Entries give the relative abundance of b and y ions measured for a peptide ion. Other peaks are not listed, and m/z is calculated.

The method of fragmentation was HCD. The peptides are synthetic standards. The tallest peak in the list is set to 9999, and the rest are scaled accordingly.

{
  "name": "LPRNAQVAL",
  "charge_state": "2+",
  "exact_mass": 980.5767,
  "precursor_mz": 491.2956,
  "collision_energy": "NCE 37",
  "moz": [132.1019, 203.1390, 276.6663, 340.6956, 367.2452, 481.2881, 552.3253, 680.3839, 771.4471, 779.4523, 850.4894, 868.4999],
  "rel_int": [2900, 2300, 400, 1400, 300, 400, 1800, 9999, 200, 1899, 700, 600],
  "annotation": ["y1", "y2", "b5++", "b6++", "b3", "b4", "b5", "b6", "y7", "b7", "b8", "y8"]
}

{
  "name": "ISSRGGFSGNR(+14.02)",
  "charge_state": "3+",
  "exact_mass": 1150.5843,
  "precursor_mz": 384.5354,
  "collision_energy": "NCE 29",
  "moz": [189.1346, 360.1990, 447.2310, 476.2414, 519.7574, 651.3209, 708.3423],
  "rel_int": [200, 200, 300, 1500, 9999, 100, 400],
  "annotation": ["y1", "y3", "y4", "y9++", "y10++", "y6", "y7"]
}

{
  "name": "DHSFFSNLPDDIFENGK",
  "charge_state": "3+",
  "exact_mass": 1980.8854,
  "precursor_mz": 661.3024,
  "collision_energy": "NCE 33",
  "moz": [147.1128, 204.1343, 253.0931, 318.1772, 340.1252, 361.1506, 418.1721, 447.2198, 474.7141, 487.1936, 517.7431, 574.2852, 594.2882, 634.2620, 707.3723, 721.2940, 822.3992, 835.3369, 937.4261, 948.4210, 1034.4789, 1275.5277],
  "rel_int": [400, 800, 2600, 2300, 1800, 300, 100, 1999, 200, 2800, 4699, 300, 4599, 3601, 1500, 1500, 2400, 6899, 3300, 2600, 9999, 300],
  "annotation": ["y1", "y2", "b2", "y3", "b3", "b6++", "b7++", "y4", "b8++", "b4", "y9++", "y10++", "y5", "b5", "y6", "b6", "y7", "b7", "y8", "b8", "y9", "b11"]
}

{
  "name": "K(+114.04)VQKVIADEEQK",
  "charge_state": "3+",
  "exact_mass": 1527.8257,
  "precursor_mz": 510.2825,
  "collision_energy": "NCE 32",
  "moz": [147.1128, 275.1714, 299.6872, 342.2136, 349.2214, 404.2140, 405.7634, 416.7060, 441.2820, 466.2402, 470.2722, 530.2877, 533.2566, 594.3170, 598.3671, 648.2835, 697.4355, 719.3206, 810.5196, 832.4047, 931.4731, 996.5837, 1059.5681],
  "rel_int": [600, 1200, 500, 700, 800, 400, 300, 300, 100, 100, 1500, 400, 1600, 400, 2199, 3501, 3899, 9999, 500, 4299, 1000, 200, 300],
  "annotation": ["y1", "y2", "b4++", "b2", "b5++", "y3", "b6++", "y7++", "b7++", "y8++", "b3", "y9++", "y4", "y10++", "b4", "y5", "b5", "y6", "b6", "y7", "y8", "b8", "y9"]
}

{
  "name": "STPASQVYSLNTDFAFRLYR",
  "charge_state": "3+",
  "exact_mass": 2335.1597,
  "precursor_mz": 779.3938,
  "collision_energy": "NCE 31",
  "moz": [175.1190, 189.0870, 338.1823, 357.1768, 451.2664, 486.7743, 544.2878, 594.8116, 651.8331, 708.3751, 751.8912, 833.4229, 882.9570, 946.9863, 972.5414, 990.5023, 1026.0209, 1034.5153, 1074.5472],
  "rel_int": [1000, 1200, 300, 300, 300, 2300, 200, 200, 600, 1000, 3200, 9999, 5000, 2600, 1300, 7997, 3798, 200, 5497],
  "annotation": ["y1", "b2", "y2", "b4", "y3", "y7++", "y8++", "y9++", "y10++", "y11++", "y12++", "y13++", "y14++", "y15++", "y7", "y16++", "y17++", "b10", "y18++"]
}

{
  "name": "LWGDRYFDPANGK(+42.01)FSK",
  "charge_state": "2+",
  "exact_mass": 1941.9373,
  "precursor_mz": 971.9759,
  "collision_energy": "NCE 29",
  "moz": [147.1128, 234.1448, 300.1707, 357.1921, 381.2133, 472.2191, 551.3188, 608.3402, 628.3202, 722.3832, 736.3701, 781.8730, 791.3835, 793.4203, 822.3943, 890.4730, 915.4339, 938.4519, 1005.5000, 1053.4789, 1152.5684, 1221.5687, 1315.6317, 1335.6117, 1392.6332, 1562.7386, 1709.8070],
  "rel_int": [800, 1800, 300, 100, 2199, 100, 600, 1000, 500, 700, 800, 400, 100, 100, 400, 7201, 200, 800, 500, 9999, 100, 600, 100, 500, 500, 600, 100],
  "annotation": ["y1", "y2", "b2", "b3", "y3", "b4", "y4", "y5", "b5", "y6", "y12++", "b13++", "b6", "y7", "y14++", "y8", "y15++", "b7", "y9", "b8", "y10", "b10", "y11", "b11", "b12", "b13", "b14"]
}

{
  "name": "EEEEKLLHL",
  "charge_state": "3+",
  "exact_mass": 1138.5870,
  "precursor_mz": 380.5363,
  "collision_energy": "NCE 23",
  "moz": [132.1019, 248.1681, 259.0925, 269.1608, 312.2156, 376.7369, 382.2449, 441.2582, 495.3289, 505.7795, 623.4239],
  "rel_int": [8124, 1250, 1875, 7187, 8437, 8749, 9999, 9062, 9062, 5312, 1250],
  "annotation": ["y1", "y4++", "b2", "y2", "y5++", "y6++", "y3", "y7++", "y4", "y8++", "y5"]
}

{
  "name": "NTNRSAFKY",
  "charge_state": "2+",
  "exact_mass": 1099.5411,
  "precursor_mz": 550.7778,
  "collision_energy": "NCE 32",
  "moz": [182.0812, 216.0979, 310.1761, 322.6592, 443.2325, 457.2445, 460.2408, 486.2419, 493.7563, 528.2817, 573.2739, 644.3110, 771.4148, 791.3795, 885.4577, 919.4744, 986.5054],
  "rel_int": [1500, 500, 2300, 100, 100, 300, 400, 500, 400, 200, 400, 3200, 100, 9999, 800, 1200, 200],
  "annotation": ["y1", "b2", "y2", "b6++", "y7++", "y3", "b8++", "b4", "y8++", "y4", "b5", "b6", "y6", "b7", "y7", "b8", "y8"]
}

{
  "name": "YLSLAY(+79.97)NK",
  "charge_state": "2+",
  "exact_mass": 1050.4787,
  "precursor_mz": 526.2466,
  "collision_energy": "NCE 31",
  "moz": [147.1128, 261.1557, 277.1547, 364.1867, 504.1854, 575.2225, 688.3066, 775.3386, 888.4227],
  "rel_int": [200, 800, 2199, 700, 1600, 3601, 1600, 9999, 1000],
  "annotation": ["y1", "y2", "b2", "b3", "y3", "y4", "y5", "y6", "y7"]
}

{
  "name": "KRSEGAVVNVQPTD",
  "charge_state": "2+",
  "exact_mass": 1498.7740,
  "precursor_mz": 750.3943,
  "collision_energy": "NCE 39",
  "moz": [134.0448, 235.0925, 332.1452, 364.7061, 414.2403, 471.2618, 501.2780, 520.7960, 629.3365, 728.4050, 827.4734, 871.4520, 941.5163, 1040.5847, 1168.6433],
  "rel_int": [700, 7299, 9999, 1700, 1000, 1800, 1100, 700, 1899, 3798, 2500, 500, 4799, 2500, 3200],
  "annotation": ["y1", "y2", "y3", "b7++", "b8++", "b9++", "b4", "b10++", "b6", "b7", "b8", "y8", "b9", "b10", "b11"]
}